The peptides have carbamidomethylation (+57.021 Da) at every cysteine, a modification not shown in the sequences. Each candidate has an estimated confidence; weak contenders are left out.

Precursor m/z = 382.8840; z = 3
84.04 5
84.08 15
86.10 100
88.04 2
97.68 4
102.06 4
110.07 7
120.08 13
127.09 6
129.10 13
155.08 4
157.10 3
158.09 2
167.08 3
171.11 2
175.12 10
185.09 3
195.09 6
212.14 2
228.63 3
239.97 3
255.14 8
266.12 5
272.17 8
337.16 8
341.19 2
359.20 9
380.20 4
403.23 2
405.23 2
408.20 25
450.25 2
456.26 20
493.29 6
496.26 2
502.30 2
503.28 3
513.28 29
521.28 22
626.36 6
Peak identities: 175.12 -> y1 | 272.17 -> y2 | 359.20 -> y3 | 456.26 -> y4 | 228.63 -> y4^2 | 513.28 -> y5 | 626.36 -> y6 | 195.09 -> b2 | 266.12 -> b3 | 337.16 -> b4 | 408.20 -> b5 | 521.28 -> b6 | 158.09 -> y1-NH3 | 255.14 -> y2-NH3 | 341.19 -> y3-H2O | 496.26 -> y5-NH3 | 380.20 -> a5 | 493.29 -> a6 | 127.09 -> internal GP-CO | 155.08 -> internal GP | 157.10 -> internal PS-CO | 167.08 -> internal PS-H2O | 171.11 -> internal LG | 185.09 -> internal PS | 86.10 -> immonium L/I | 110.07 -> immonium H
Best match: GHAAAILGPSPR [near certain, 99%]
Formula: C50H83N17O14 | Theoretical neutral mass: 1145.6305 Da | Intensity explained: 81% | From protein: Uncharacterized protein (LtaPh_3437000, A0A640KTJ0) | Species: Leishmania tarentolae | Observed mass: 1145.630 Da

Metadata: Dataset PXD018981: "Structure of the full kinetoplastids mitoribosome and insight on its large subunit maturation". The study's record names Leishmania tarentolae and Trypanosoma cruzi cruzi. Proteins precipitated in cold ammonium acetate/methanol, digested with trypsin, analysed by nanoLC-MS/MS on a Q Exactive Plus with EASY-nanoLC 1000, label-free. Proteins were cut into peptides with trypsin. How were the ions fragmented? By HCD.